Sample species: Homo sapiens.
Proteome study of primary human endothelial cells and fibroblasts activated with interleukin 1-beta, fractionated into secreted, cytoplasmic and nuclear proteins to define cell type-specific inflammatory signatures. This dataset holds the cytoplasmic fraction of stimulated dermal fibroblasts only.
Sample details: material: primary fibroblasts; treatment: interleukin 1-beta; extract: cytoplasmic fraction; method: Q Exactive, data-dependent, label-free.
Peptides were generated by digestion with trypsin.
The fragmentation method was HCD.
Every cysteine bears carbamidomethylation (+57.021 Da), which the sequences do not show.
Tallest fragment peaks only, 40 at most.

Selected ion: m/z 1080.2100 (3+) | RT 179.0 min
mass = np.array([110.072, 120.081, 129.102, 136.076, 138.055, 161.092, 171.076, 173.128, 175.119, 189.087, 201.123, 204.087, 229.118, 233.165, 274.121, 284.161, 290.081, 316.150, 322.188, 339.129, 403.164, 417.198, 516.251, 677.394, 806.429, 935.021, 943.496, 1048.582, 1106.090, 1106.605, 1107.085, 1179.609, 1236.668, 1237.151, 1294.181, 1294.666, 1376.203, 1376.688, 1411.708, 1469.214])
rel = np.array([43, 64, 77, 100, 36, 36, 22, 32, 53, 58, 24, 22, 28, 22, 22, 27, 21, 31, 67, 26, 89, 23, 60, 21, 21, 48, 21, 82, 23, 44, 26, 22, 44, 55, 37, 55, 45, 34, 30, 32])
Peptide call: TSIDAYDN(deam)FDNISLAQRLEKHELIEFR [high, 95%]
Elemental formula: C143H220N38O48 | Calculated monoisotopic mass: 3237.5942 Da | Precursor error: +4.3 ppm | Cleavages seen: 15 of 26 | Species: Homo sapiens | Measured neutral mass: 3237.608 Da
Labelled peaks:
175.119 → y1
322.188 → y2
677.394 → y5
806.429 → y6
943.496 → y7
935.021 → y15 2+
1048.582 → y17 2+
1106.090 → y18 2+
1179.609 → y19 2+
1237.151 → y20 2+
1294.666 → y21 2+
1376.203 → y22 2+
1411.708 → y23 2+
1469.214 → y24 2+
189.087 → b2
417.198 → b4
171.076 → b2-H2O
284.161 → b3-H2O
161.092 → a2
173.128 → int(SI-CO)
201.123 → int(SI)
229.118 → int(ID)
316.150 → int(SID)
110.072 → Imm-H
120.081 → Imm-F
136.076 → Imm-Y